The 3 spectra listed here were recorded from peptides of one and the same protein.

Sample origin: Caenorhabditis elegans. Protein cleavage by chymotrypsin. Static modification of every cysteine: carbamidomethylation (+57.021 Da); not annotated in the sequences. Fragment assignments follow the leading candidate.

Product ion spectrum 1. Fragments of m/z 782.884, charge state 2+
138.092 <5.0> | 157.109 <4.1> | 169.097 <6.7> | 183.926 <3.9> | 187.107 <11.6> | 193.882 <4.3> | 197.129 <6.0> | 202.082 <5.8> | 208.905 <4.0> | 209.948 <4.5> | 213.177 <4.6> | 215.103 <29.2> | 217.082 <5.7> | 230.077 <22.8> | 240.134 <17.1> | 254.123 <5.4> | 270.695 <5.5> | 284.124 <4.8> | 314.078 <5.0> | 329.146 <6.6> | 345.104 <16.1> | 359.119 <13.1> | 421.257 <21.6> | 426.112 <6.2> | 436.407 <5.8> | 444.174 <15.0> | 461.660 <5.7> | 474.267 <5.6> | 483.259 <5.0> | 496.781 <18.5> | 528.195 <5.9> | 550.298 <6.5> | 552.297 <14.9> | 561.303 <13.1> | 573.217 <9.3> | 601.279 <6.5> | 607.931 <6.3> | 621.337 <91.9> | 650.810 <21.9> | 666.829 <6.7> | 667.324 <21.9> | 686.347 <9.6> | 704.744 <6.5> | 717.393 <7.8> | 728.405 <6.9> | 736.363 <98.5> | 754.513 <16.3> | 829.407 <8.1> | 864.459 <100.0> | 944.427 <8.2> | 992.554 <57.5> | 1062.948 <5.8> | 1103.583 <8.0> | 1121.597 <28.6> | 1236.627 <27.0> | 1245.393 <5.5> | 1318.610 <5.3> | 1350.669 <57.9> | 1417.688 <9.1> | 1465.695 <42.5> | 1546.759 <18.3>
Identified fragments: 421.26 = y3, 550.30 = y4, 621.34 = y5, 736.36 = y6, 864.46 = y7, 992.55 = y8, 496.78 = y8^2+, 1121.60 = y9, 561.30 = y9^2+, 1236.63 = y10, 1350.67 = y11, 1465.70 = y12, 215.10 = b2, 329.15 = b3, 444.17 = b4, 573.22 = b5, 829.41 = b7, 944.43 = b8, 650.81 = b11^2+, 1103.58 = y9-H2O, 552.30 = y9-H2O^2+, 666.83 = y11-H2O^2+, 667.32 = y11-NH3^2+, 187.11 = a2, 202.08 = DN-CO internal, 230.08 = DN internal, 345.10 = DND internal, 359.12 = NDE internal
Peptide: VDNDEKKDAERVF, confident, 99%

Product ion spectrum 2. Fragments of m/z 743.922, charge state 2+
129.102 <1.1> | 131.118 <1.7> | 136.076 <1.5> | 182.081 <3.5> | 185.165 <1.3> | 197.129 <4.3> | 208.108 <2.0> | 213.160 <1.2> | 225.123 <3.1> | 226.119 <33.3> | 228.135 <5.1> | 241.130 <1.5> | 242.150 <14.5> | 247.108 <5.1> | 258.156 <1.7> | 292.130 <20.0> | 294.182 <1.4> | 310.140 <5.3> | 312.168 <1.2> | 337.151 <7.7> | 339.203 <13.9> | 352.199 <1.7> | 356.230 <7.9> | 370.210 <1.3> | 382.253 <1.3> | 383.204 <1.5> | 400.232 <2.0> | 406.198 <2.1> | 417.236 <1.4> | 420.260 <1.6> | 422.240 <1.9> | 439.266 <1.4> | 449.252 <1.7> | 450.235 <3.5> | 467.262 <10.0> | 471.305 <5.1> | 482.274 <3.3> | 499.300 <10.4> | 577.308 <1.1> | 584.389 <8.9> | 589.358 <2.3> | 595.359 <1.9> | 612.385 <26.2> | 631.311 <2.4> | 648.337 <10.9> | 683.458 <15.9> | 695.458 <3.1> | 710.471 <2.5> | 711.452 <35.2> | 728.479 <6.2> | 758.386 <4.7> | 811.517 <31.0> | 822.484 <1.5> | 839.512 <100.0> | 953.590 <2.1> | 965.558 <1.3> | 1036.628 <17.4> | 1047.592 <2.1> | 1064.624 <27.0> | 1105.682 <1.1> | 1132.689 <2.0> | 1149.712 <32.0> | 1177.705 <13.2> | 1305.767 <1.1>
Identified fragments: 182.08 = y1, 310.14 = y2, 648.34 = y5, 258.16 = b2, 400.23 = b4, 499.30 = b5, 612.39 = b6, 711.45 = b7, 356.23 = b7^2+, 839.51 = b8, 420.26 = b8^2+, 1064.62 = b10, 1177.71 = b11, 589.36 = b11^2+, 1305.77 = b12, 292.13 = y2-H2O, 406.20 = y3-NH3, 631.31 = y5-NH3, 241.13 = b2-NH3, 312.17 = b3-NH3, 383.20 = b4-NH3, 482.27 = b5-NH3, 595.36 = b6-NH3, 822.48 = b8-NH3, 1047.59 = b10-NH3, 471.31 = a5, 584.39 = a6, 683.46 = a7, 811.52 = a8, 1036.63 = a10, 1149.71 = a11, 185.17 = VI-CO internal, 213.16 = VI internal, 226.12 = QP internal, 228.14 = VQ internal, 242.15 = QL internal, 339.20 = PQL internal, 370.21 = QLQ internal, 467.26 = QPQL internal, 136.08 = Imm-Y
Peptide: TRAAVIVQPQLQY, confident, 99%

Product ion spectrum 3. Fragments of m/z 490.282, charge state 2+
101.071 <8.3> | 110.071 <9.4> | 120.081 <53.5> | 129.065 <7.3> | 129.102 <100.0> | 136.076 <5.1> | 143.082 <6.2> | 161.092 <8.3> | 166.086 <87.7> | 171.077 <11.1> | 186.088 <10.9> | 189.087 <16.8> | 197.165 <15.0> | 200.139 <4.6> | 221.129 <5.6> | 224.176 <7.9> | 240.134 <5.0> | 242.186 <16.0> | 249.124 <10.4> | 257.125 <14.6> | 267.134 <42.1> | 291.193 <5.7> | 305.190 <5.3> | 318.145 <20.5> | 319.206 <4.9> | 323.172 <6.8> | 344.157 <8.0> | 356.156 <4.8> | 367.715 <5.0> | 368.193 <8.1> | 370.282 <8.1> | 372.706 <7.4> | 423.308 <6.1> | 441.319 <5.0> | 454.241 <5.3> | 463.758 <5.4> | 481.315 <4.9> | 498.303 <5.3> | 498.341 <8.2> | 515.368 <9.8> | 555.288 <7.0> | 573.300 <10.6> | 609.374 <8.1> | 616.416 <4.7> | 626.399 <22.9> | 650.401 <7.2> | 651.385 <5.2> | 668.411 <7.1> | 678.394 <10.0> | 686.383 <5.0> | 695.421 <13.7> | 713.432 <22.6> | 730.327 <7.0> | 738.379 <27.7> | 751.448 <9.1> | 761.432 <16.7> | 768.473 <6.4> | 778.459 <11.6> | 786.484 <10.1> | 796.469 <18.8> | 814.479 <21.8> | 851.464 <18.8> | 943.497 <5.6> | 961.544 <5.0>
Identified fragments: 166.09 = y1, 267.13 = y2, 738.38 = y7, 851.46 = y8, 242.19 = b2, 370.28 = b3, 441.32 = b4, 498.34 = b5, 626.40 = b6, 713.43 = b7, 814.48 = b8, 249.12 = y2-H2O, 224.18 = b2-H2O, 423.31 = b4-H2O, 481.32 = b5-NH3, 609.37 = b6-NH3, 305.19 = b6-NH3^2+, 695.42 = b7-H2O, 796.47 = b8-H2O, 786.48 = a8, 129.07 = AG internal, 161.09 = ST-CO internal, 171.08 = ST-H2O internal, 186.09 = GQ internal, 189.09 = ST internal, 200.14 = KA internal, 257.13 = AGQ internal, 344.16 = AGQS internal, 101.07 = Imm-Q, 120.08 = Imm-F
Peptide: KLKAGQSTF, confident, 99%

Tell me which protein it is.
J domain-containing protein (dnj-9, P91243).

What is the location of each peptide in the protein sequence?
VDNDEKKDAERVF (59-71), TRAAVIVQPQLQY (235-247), KLKAGQSTF (372-380).

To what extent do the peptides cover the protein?
Residues covered: 35; residues in the protein: 564; coverage: 6%.